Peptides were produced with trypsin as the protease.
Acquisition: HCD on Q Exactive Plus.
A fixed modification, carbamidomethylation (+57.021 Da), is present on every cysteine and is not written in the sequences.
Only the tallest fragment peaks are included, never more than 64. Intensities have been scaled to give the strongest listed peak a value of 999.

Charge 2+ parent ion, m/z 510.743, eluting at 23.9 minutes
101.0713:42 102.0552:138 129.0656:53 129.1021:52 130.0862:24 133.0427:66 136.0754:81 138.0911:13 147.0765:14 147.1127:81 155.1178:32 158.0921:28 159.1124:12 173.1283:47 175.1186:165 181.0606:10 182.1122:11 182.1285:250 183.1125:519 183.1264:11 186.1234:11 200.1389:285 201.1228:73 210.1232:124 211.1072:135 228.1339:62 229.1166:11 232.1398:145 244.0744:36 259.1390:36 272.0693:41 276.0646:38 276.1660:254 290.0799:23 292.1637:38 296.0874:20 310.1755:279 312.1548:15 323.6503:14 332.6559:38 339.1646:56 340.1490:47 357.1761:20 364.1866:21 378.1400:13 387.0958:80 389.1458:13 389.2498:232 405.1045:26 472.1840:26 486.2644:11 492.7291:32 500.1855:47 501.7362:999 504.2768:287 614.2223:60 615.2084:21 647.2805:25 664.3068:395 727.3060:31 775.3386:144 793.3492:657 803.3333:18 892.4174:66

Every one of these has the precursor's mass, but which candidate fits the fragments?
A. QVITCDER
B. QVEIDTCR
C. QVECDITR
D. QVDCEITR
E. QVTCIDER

C fits best. The b and y ion matches total 4 for A, 7 for B, 10 for C, 6 for D and 4 for E.

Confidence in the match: 0.99
Ions assigned: {"y1 +R": 175.1186, "y2 +T": 276.1660, "y3 +I": 389.2498, "y4 +D": 504.2768, "y5 +C": 664.3068, "y5++": 332.6559, "y6 +E": 793.3492, "y7 +V": 892.4174, "b2 +QV": 228.1339, "b3 +E": 357.1761, "y1-NH3": 158.0921, "y2-NH3": 259.1390, "y4-H2O": 486.2644, "y5-NH3": 647.2805, "y5-H2O++": 323.6503, "y6-H2O": 775.3386, "b2-H2O": 210.1232, "b2-NH3": 211.1072, "b3-H2O": 339.1646, "b3-NH3": 340.1490, "b5-H2O": 614.2223, "b5-NH3": 615.2084, "b6-H2O": 727.3060, "a1": 101.0713, "a2": 200.1389, "parent-H2O++": 501.7362, "VE-CO internal": 201.1228, "VE internal": 229.1166, "EC-H2O internal": 272.0693, "CD internal": 276.0646, "EC internal": 290.0799, "ECD-H2O internal": 387.0958, "VEC internal": 389.1458, "ECD internal": 405.1045, "imm. E": 102.0552, "imm. C(cam)": 133.0427}